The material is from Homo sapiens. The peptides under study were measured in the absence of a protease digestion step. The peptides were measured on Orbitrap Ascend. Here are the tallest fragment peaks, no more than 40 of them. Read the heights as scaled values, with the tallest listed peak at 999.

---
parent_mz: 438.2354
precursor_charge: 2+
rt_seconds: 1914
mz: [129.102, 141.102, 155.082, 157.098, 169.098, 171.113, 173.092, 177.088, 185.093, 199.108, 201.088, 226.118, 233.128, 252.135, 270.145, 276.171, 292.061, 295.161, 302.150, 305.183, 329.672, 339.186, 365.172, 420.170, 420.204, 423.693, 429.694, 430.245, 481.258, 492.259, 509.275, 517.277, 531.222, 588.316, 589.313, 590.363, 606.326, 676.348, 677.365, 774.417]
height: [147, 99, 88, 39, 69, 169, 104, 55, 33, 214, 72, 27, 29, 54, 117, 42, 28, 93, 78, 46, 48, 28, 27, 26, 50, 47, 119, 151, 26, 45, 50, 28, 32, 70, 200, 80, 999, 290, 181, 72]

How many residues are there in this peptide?
The peptide has 9 residues.

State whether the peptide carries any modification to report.
No modification to report.

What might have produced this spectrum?
TPAPGFKSA [0.99]

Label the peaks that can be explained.
177.088 -> y2 | 305.183 -> y3 | 509.275 -> y5 | 606.326 -> y6 | 677.365 -> y7 | 339.186 -> y7 2+ | 774.417 -> y8 | 199.108 -> b2 | 270.145 -> b3 | 588.316 -> y6-H2O | 252.135 -> b3-H2O | 171.113 -> a2 | 141.102 -> int(PA-CO) | 155.082 -> int(PG) | 169.098 -> int(PA) | 226.118 -> int(APG) | 276.171 -> int(FK) | 302.150 -> int(PGF) | 430.245 -> int(PGFK) | 517.277 -> int(PGFKS)